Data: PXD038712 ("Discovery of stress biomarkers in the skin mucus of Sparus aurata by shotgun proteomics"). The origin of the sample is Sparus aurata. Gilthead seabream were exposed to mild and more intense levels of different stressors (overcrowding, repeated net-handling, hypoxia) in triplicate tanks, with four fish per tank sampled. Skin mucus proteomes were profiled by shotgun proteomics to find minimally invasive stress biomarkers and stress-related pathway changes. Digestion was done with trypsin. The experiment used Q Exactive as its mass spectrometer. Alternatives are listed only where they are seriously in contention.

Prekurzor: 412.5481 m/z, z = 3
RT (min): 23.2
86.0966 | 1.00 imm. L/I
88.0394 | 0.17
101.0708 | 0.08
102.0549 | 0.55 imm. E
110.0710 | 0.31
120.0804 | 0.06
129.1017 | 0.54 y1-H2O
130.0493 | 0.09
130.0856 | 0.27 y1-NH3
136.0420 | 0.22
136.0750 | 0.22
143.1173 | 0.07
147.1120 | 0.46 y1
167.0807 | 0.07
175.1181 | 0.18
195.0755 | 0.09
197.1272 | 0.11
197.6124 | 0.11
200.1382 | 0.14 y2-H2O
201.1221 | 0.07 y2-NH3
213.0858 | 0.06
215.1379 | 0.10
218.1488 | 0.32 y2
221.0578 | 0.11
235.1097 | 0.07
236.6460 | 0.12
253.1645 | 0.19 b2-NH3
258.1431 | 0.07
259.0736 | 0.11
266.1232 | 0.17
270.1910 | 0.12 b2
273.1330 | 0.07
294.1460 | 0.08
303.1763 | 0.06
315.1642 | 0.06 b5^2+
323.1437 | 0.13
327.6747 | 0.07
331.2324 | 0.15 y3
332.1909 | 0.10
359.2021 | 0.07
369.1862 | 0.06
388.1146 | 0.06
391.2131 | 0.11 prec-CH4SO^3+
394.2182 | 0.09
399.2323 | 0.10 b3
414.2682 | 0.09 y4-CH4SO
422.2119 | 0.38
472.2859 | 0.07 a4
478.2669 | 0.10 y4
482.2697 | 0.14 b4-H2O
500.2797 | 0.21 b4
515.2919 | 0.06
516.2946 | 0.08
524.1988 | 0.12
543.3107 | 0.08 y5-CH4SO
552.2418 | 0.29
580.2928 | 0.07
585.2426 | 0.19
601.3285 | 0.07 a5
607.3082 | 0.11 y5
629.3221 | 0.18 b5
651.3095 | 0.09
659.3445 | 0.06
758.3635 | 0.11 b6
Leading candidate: LRETEEM[Oxidation]LAK, 99%
Mods: oxidation on M7
Formula: C51H90N14O19S
Theoretical neutral mass: 1234.6227 Da
Share of listed intensity explained: 52%
Cleavages seen: 8 of 9
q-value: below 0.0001
Taxon: Sparus aurata
Measured neutral mass: 1234.622 Da
Order taken from the database: L1-R2